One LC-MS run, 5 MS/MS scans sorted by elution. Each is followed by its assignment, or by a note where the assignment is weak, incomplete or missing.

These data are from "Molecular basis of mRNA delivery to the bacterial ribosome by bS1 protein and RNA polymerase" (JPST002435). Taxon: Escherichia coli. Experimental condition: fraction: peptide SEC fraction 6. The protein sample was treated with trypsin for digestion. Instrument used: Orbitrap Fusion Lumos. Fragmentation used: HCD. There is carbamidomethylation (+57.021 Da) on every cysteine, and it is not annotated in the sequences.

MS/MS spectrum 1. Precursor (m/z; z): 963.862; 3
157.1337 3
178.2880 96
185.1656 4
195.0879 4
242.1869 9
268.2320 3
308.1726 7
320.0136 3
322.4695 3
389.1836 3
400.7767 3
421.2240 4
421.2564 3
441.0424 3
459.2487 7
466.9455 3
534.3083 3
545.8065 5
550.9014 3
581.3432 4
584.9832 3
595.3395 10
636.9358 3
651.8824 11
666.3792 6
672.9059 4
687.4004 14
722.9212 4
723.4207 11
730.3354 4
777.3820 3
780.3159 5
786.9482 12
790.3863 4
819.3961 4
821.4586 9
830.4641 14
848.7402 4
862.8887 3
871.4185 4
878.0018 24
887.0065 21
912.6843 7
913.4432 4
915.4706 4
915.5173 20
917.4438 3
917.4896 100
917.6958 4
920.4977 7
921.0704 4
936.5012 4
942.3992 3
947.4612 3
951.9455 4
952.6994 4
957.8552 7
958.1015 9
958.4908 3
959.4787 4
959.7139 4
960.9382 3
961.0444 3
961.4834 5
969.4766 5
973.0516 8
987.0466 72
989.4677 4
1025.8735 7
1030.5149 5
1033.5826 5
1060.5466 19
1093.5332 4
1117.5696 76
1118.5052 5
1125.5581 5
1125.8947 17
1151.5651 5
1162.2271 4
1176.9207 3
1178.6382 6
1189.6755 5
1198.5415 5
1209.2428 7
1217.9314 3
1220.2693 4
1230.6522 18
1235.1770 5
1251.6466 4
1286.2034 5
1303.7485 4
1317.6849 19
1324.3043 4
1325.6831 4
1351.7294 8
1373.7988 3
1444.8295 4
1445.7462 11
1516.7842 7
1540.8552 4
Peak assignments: b2 at 195.0879 | b3 at 308.1726 | y3 at 421.2240 | b4 at 421.2564 | y8 2+ at 459.2487 | y4 at 534.3083 | b11 2+ at 545.8065 | b12 2+ at 595.3395 | b13 2+ at 651.8824 | b14 2+ at 687.4004 | b15 2+ at 722.9212 | b16 2+ at 786.9482 | b17-H2O 2+ at 821.4586 | b17 2+ at 830.4641 | b18-H2O 2+ at 878.0018 | b18 2+ at 887.0065 | b19 2+ at 915.5173 | y8 at 917.4896 | b9 at 920.4977 | parent-H2O 3+ at 957.8552 | b20 2+ at 987.0466 | b10 at 1033.5826 | y9 at 1060.5466 | y10 at 1117.5696 | b24 2+ at 1178.6382 | b12 at 1189.6755 | y11 at 1230.6522 | b25 2+ at 1235.1770 | y12 at 1317.6849 | b14 at 1373.7988 | b15 at 1444.8295 | y13 at 1445.7462 | y14 at 1516.7842
Putative peptide: GHIINKGEAIGVIAAQSIGE[Methyl]PGTQLTMR[Methyl] (confidence 90%)
Modifications: methylation on E20 and methylation on R28 | Intensity explained: 58%

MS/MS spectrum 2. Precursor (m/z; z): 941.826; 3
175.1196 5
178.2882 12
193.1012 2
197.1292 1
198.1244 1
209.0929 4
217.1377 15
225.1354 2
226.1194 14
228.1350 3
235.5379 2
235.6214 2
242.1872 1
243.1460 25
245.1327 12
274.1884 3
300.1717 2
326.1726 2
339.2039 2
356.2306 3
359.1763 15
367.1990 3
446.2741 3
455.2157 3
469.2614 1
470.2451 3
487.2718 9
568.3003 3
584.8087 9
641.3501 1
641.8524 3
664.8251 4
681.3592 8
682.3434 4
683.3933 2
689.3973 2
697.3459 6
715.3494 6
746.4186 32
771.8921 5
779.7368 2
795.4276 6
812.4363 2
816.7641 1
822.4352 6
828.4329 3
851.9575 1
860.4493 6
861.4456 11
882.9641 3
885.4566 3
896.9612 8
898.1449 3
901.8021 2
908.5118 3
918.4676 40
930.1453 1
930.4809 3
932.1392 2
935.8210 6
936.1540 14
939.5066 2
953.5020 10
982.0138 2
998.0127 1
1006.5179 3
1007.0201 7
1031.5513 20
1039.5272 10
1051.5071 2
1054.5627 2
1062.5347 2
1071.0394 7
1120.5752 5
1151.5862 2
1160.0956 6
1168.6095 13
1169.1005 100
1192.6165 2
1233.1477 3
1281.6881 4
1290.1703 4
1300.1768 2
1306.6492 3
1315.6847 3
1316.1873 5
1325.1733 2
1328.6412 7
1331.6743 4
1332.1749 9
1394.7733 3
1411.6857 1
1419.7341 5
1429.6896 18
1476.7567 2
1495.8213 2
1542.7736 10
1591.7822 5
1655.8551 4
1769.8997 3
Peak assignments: y1 at 175.1196 | internal-PV at 197.1292 | a2 at 217.1377 | internal-LN at 228.1350 | internal-NK at 243.1460 | b2 at 245.1327 | internal-PVE at 326.1726 | internal-LNK at 356.2306 | b3 at 359.1763 | y4 at 446.2741 | internal-PVEE at 455.2157 | b4-H2O at 469.2614 | b4-NH3 at 470.2451 | b4 at 487.2718 | internal-PVEEL at 568.3003 | b10 2+ at 584.8087 | b11 2+ at 641.3501 | y13 2+ at 664.8251 | internal-PVEELN at 682.3434 | b6 at 683.3933 | y7 at 689.3973 | y14 2+ at 715.3494 | y8 at 746.4186 | y15 2+ at 771.8921 | b7 at 812.4363 | y23 3+ at 822.4352 | b14 2+ at 828.4329 | y24 3+ at 860.4493 | y9 at 861.4456 | y17 2+ at 885.4566 | b15 2+ at 896.9612 | y25 3+ at 898.1449 | y10 at 918.4676 | parent-H2O 3+ at 935.8210 | parent-NH3 3+ at 936.1540 | b16 2+ at 953.5020 | b17 2+ at 982.0138 | y19-NH3 2+ at 998.0127 | y19 2+ at 1006.5179 | y19 2+ iso1 at 1007.0201 | y11 at 1031.5513 | b18 2+ at 1039.5272 | b9 at 1054.5627 | y20-NH3 2+ at 1062.5347 | y20 2+ at 1071.0394 | y21 2+ at 1120.5752 | b10-NH3 at 1151.5862 | y22-H2O 2+ at 1160.0956 | b10 at 1168.6095 | y22 2+ at 1169.1005 | y23 2+ at 1233.1477 | b11 at 1281.6881 | y24 2+ at 1290.1703 | b25 2+ at 1325.1733 | y13 at 1328.6412 | b12 at 1394.7733 | y14-H2O at 1411.6857 | y14 at 1429.6896 | b13 at 1495.8213 | y15 at 1542.7736 | b14 at 1655.8551 | y17 at 1769.8997
Putative peptide: MLNKPVEELNIITCHLGN[Deamidated]GGSVSAIR (confidence 99%)
Modifications: deamidation on N18 | Intensity explained: 79%

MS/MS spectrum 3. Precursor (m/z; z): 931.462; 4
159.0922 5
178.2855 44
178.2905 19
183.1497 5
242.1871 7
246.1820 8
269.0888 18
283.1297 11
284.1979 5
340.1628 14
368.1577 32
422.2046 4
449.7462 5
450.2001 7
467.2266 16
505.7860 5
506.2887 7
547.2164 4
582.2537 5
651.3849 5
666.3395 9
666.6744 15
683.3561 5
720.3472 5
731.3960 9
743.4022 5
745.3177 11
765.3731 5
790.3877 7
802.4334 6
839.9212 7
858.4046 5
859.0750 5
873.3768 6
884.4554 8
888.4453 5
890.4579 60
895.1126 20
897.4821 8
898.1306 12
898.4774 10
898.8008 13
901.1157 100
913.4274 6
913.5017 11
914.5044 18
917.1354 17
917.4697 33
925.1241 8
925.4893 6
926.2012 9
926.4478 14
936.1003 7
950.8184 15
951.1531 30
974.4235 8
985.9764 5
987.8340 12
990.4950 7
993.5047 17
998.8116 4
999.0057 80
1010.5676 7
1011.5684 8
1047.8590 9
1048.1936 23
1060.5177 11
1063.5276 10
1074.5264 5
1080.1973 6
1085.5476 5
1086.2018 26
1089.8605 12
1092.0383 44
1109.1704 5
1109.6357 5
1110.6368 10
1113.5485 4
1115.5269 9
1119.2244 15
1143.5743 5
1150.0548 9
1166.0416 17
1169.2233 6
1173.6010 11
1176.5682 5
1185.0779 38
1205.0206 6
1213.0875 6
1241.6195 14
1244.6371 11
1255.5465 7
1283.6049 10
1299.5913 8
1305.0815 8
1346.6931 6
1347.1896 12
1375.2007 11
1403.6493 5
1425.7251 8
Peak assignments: W immonium at 159.0922 | b3 at 269.0888 | a4 at 340.1628 | b4 at 368.1577 | b5-NH3 at 450.2001 | b5 at 467.2266 | b6 at 582.2537 | y18 3+ at 666.3395 | y18 3+ iso1 at 666.6744 | b7 at 745.3177 | y21 3+ at 790.3877 | b8 at 873.3768 | y24 3+ at 898.1306 | y25 3+ at 917.1354 | y25 3+ iso1 at 917.4697 | y26 3+ at 950.8184 | y26 3+ iso1 at 951.1531 | b9 at 974.4235 | y18-NH3 2+ at 990.4950 | y27 3+ at 993.5047 | y18 2+ at 999.0057 | y28 3+ at 1047.8590 | y28 3+ iso1 at 1048.1936 | y19 2+ at 1063.5276 | y29 3+ at 1086.2018 | y20 2+ at 1092.0383 | y30 3+ at 1119.2244 | y21-NH3 2+ at 1176.5682 | y21 2+ at 1185.0779 | y22 2+ at 1241.6195 | y24 2+ at 1346.6931 | y24 2+ iso1 at 1347.1896 | y25 2+ at 1375.2007 | y26 2+ at 1425.7251
Putative peptide: N[Ammonia-loss]GNVVDYQTGPIIWGEPGTNGQHAFYQLIHQGTK (confidence 20%); or NGN[Ammonia-loss]VVDYQTGPIIWGEPGTNGQHAFYQLIHQGTK (confidence 20%)

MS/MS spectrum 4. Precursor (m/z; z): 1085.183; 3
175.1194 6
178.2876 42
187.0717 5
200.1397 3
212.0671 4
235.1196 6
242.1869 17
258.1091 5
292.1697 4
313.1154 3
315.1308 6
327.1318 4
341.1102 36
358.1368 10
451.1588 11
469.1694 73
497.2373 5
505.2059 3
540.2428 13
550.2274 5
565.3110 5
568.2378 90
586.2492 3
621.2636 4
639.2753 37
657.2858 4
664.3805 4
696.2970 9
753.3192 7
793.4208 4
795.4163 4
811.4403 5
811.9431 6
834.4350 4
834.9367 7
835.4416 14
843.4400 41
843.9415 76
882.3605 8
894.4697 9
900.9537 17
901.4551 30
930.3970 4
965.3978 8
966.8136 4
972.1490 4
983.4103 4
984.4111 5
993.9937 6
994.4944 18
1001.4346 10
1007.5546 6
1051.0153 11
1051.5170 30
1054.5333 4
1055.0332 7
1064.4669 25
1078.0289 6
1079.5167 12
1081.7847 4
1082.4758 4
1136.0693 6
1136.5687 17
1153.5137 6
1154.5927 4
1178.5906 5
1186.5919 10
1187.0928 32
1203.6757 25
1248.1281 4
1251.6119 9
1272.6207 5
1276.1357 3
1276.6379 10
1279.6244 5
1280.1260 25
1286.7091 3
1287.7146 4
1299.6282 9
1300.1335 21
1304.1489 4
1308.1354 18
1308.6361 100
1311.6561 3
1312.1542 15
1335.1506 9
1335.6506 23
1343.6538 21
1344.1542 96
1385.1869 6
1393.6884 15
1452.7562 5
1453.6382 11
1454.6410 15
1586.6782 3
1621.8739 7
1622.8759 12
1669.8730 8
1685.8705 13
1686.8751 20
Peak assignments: y1 at 175.1194 | internal-GE at 187.0717 | b3 at 212.0671 | internal-PH at 235.1196 | internal-EQ at 258.1091 | a4 at 313.1154 | internal-GEQ at 315.1308 | b4 at 341.1102 | b5-H2O at 451.1588 | b5 at 469.1694 | a6 at 540.2428 | b6-H2O at 550.2274 | y5 at 565.3110 | b6 at 568.2378 | b7-H2O at 621.2636 | b7 at 639.2753 | y6 at 664.3805 | b8 at 696.2970 | b9 at 753.3192 | y7 at 793.4208 | y15-CH4SO 2+ at 811.4403 | y15-CH4SO 2+ iso1 at 811.9431 | y15-H2O 2+ at 834.4350 | y15-H2O 2+ iso1 at 834.9367 | y15 2+ at 843.4400 | y15 2+ iso1 at 843.9415 | b10 at 882.3605 | y8 at 894.4697 | y16 2+ at 900.9537 | y16 2+ iso1 at 901.4551 | b11-H2O at 965.3978 | b11 at 983.4103 | b11 iso1 at 984.4111 | y17 2+ at 993.9937 | y9 at 1007.5546 | y18 2+ at 1051.0153 | b12-H2O at 1064.4669 | y19-NH3 2+ at 1078.0289 | b12 at 1082.4758 | y20 2+ at 1136.0693 | b13 at 1153.5137 | y21-CH4SO 2+ at 1154.5927 | y21 2+ at 1186.5919 | y11 at 1203.6757 | y24-CH4SO 2+ at 1276.1357 | y23 2+ at 1279.6244 | y12-CH4SO at 1286.7091 | y12-CH4SO iso1 at 1287.7146 | y24-NH3 2+ at 1299.6282 | y24-NH3 2+ iso1 at 1300.1335 | y24 2+ at 1308.1354 | y25-CH4SO 2+ at 1311.6561 | y25-NH3 2+ at 1335.1506 | y25-NH3 2+ iso1 at 1335.6506 | y25 2+ at 1343.6538 | b15 at 1453.6382 | b15 iso1 at 1454.6410 | y15-CH4SO at 1621.8739 | y15-CH4SO iso1 at 1622.8759 | y15 at 1685.8705 | y15 iso1 at 1686.8751
Putative peptide: GD[Dehydrated]GEQVAGGETVANWDPHTM[Oxidation]PVITEVSGFVR (confidence 65%); or GDGE[Dehydrated]QVAGGETVANWDPHTM[Oxidation]PVITEVSGFVR (confidence 20%)

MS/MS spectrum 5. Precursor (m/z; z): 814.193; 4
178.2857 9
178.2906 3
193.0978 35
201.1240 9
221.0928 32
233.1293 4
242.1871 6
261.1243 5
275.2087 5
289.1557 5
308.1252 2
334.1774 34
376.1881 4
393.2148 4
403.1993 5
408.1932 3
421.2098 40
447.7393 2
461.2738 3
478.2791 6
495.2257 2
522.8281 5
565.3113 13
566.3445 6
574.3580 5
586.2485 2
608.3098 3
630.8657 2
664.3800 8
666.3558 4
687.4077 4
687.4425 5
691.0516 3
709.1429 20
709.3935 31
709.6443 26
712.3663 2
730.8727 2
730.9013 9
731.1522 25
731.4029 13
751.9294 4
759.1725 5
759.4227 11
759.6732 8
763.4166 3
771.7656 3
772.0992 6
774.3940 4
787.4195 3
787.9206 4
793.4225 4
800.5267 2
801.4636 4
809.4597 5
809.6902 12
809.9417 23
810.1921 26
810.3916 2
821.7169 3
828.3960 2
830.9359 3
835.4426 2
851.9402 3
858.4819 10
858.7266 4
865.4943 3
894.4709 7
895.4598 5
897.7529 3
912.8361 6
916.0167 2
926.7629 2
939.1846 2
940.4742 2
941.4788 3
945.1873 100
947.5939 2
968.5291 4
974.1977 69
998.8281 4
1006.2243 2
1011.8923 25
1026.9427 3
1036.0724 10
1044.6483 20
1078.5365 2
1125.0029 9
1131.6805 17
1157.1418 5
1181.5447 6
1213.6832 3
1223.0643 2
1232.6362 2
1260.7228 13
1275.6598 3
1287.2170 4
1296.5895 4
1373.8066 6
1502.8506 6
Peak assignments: a2 at 193.0978 | internal-LS at 201.1240 | b2 at 221.0928 | internal-PY-CO at 233.1293 | internal-PY at 261.1243 | y2 at 275.2087 | b3 at 334.1774 | a4 at 393.2148 | b4-H2O at 403.1993 | internal-PYF at 408.1932 | b4 at 421.2098 | y4 at 461.2738 | internal-SPYF at 495.2257 | y9 2+ at 522.8281 | y10 2+ at 566.3445 | y5 at 574.3580 | y11 2+ at 630.8657 | y12 2+ at 687.4077 | y6 at 687.4425 | y19 3+ at 691.0516 | b12 2+ at 712.3663 | y26 4+ at 730.9013 | y26 4+ iso1 at 731.1522 | y26 4+ iso2 at 731.4029 | y13 2+ at 751.9294 | y27 4+ at 759.1725 | y27 4+ iso1 at 759.4227 | y27 4+ iso2 at 759.6732 | internal-PYFINK at 763.4166 | y21 3+ at 771.7656 | y21 3+ iso1 at 772.0992 | y7 at 800.5267 | y14 2+ at 801.4636 | y22 3+ at 809.4597 | parent-H2O 4+ at 809.6902 | parent-NH3 4+ at 809.9417 | parent-NH3 4+ iso1 at 810.1921 | b7-H2O at 810.3916 | b7 at 828.3960 | y23 3+ at 858.4819 | y16 2+ at 865.4943 | y24 3+ at 912.8361 | y17 2+ at 916.0167 | b8 at 941.4788 | y25 3+ at 945.1873 | y8 at 947.5939 | y26 3+ at 974.1977 | y27 3+ at 1011.8923 | y19 2+ at 1036.0724 | y9 at 1044.6483 | y10 at 1131.6805 | y21 2+ at 1157.1418 | y22 2+ at 1213.6832 | y11 at 1260.7228 | y23 2+ at 1287.2170 | y12 at 1373.8066 | y13 at 1502.8506
Putative peptide: GYLSPYFINKPE[Methyl]TGAVELESPFILLADKK (confidence 85%)
Modifications: methylation on E12 | Intensity explained: 74%